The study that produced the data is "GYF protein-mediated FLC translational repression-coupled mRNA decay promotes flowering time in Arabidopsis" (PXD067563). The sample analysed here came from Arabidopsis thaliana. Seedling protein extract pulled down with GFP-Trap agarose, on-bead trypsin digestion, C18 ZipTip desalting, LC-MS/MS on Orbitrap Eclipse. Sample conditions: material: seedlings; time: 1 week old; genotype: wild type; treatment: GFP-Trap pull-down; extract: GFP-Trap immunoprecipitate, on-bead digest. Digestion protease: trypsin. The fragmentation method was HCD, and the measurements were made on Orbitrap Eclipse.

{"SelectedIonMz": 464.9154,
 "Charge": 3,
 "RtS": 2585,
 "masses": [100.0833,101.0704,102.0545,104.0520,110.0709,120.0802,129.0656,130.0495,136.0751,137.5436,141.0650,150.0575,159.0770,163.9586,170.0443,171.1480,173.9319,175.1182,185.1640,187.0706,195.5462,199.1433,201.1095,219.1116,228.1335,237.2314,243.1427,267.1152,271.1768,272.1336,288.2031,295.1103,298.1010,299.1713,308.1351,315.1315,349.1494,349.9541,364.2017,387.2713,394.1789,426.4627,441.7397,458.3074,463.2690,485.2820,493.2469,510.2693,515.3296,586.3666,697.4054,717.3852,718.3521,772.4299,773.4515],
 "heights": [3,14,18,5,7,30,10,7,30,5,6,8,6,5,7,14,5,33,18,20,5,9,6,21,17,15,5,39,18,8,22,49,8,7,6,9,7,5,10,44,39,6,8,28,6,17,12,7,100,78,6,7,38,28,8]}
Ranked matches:
* YMVVQGEAGAVIR [99%]
Matched intensity: 69%; Protein: Profilin-2 (PRF2, Q42418); Protein positions: 72-84; Protein's organism: Arabidopsis thaliana; Residues the ladder does not order: Y1-M2, G6-E7
Ions assigned: 101.0704: imm. Q, 102.0545: imm. E, 104.0520: imm. M, 129.0656: int. AG, 136.0751: imm. Y, 159.0770: int. GE-CO, 171.1480: int. VV-CO, 175.1182: y1, 187.0706: int. GE, 199.1433: int. VV, 228.1335: int. VQ, 267.1152: a2, 271.1768: y2-NH3, 288.2031: y2, 295.1103: b2, 299.1713: int. AGAV, 315.1315: int. QGE, 387.2713: y3, 394.1789: b3, 441.7397: y9-H2O++, 458.3074: y4, 493.2469: b4, 515.3296: y5, 586.3666: y6, 772.4299: y8